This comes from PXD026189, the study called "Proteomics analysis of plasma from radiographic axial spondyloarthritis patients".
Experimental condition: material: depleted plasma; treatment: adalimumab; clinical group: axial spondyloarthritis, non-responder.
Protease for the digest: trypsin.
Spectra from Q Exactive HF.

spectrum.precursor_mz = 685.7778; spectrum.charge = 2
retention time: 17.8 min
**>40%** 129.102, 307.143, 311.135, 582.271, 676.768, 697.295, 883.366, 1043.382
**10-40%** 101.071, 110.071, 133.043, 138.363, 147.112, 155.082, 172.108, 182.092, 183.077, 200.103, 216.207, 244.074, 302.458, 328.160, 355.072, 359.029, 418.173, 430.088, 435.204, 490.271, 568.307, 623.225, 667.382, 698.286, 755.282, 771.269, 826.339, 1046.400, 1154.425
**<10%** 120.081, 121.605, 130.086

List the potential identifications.
QAQC(cam)GQ(deam)DFQC(cam)K (confidence 98%)

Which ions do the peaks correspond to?
mz,ion
101.071,a1
120.081,Imm-F
129.102,y1-H2O
130.086,y1-NH3
133.043,Imm-C(cam)
147.112,y1
172.108,a2
182.092,b2-H2O
183.077,b2-NH3
200.103,b2
307.143,y2
311.135,b3-NH3
328.160,b3
418.173,y3-NH3
435.204,y3
582.271,y4
676.768,prec-H2O++
697.295,y5
771.269,b7-H2O
826.339,y6
883.366,y7
1043.382,y8
1046.400,b9-H2O
1154.425,y9-NH3

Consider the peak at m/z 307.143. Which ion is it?
Assignment for m/z 307.143: y2, i.e. the last 2 residues (CK), charge 1+.

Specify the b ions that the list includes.
b2 and b3.

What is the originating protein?
Complement component C8 alpha chain (C8A, P07357), residues 93 to 103.

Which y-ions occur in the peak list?
y1, y2, y3, y4, y5, y6, y7 and y8.